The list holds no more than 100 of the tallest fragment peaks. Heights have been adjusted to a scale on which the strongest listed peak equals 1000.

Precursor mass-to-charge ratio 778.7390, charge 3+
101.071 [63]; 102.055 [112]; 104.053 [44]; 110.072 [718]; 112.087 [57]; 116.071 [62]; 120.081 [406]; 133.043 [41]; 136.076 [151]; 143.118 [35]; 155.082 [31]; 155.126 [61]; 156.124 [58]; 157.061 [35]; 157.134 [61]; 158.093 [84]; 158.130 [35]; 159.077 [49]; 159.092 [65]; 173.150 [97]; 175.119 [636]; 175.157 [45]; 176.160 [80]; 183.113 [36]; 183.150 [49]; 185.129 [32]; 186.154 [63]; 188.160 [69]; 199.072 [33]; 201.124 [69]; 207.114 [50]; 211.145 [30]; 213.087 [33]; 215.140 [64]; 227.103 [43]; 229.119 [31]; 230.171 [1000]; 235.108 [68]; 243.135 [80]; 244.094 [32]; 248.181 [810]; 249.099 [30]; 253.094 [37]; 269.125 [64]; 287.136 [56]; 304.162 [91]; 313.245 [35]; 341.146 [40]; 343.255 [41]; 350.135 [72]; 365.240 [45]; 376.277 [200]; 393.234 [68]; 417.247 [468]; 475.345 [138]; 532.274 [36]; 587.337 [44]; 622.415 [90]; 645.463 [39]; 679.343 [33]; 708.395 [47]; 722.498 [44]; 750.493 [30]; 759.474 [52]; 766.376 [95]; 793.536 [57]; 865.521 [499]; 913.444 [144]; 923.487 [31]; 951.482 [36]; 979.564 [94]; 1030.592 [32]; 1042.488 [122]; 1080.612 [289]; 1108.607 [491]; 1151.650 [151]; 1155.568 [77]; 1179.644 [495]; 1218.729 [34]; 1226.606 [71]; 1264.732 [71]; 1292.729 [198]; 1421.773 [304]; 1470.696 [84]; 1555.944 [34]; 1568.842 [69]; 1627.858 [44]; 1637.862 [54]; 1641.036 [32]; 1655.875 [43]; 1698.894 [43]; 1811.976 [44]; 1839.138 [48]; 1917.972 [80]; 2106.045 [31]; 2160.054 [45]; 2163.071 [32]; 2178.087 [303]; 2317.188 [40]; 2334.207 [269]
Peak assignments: 175.119 = y1 +R, 304.162 = y2 +E, 417.247 = y3 +L, 532.274 = y4 +D, 679.343 = y5 +F, 766.376 = y6 +S, 913.444 = y7 +F, 1042.488 = y8 +E, 1155.568 = y9 +I, 1226.606 = y10 +A, 393.234 = b1 +(tmt)-Y, 750.493 = b2 +K(tmt), 865.521 = b3 +D, 979.564 = b4 +N, 1108.607 = b5 +E, 1179.644 = b6 +A, 1292.729 = b7 +I, 1421.773 = b8 +E, 1568.842 = b9 +F, 1655.875 = b10 +S, 1917.972 = b12 +FD, 158.093 = y1-NH3, 287.136 = y2-NH3, 1637.862 = b10-H2O, 365.240 = a1, 722.498 = a2, 1080.612 = a5, 1151.650 = a6, 1264.732 = a7, 2334.207 = precursor, 157.134 = internal AI-CO, 185.129 = internal AI, 201.124 = internal DL-CO, 207.114 = internal FS-CO, 215.140 = internal IE-CO, 229.119 = internal DL, 235.108 = internal FS, 243.135 = internal IE, 244.094 = internal NE, 350.135 = internal SFD, 587.337 = internal K(tmt)DN, 102.055 = E immonium, 112.087 = R-NH3 immonium, 120.081 = F immonium, 136.076 = Y immonium, 230.171 = intact tag
Top candidate: (tmt)-YK(tmt)DNEAIEFSFDLER - high
Mods: a TMT 6/10/11-plex tag on the N-terminus and a TMT 6/10/11-plex tag on K2
Formula: C100[13C]8H162N22[15N]2O33
Calculated monoisotopic mass: 2333.1945 Da
Explained intensity: 63%
Cleavages seen: 14 of 14
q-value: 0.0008
Species: Homo sapiens
Residues whose order the peaks leave open: none

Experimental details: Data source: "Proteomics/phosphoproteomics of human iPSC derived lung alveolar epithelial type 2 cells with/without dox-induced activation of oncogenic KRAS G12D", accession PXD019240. Source species: Homo sapiens. Sample details: strain: iPSC line with NKX2-1 GFP and SFTPC tdTomato reporters; material: iPSC-derived alveolar epithelial type 2 cells; genotype: doxycycline-inducible KRAS G12D in AAVS1; extract: whole proteome; tmt mix: doxycycline vs vehicle. For digestion, trypsin was used. MS instrument: Q Exactive HF-X. Note that fragments of known charge are reported as if singly charged.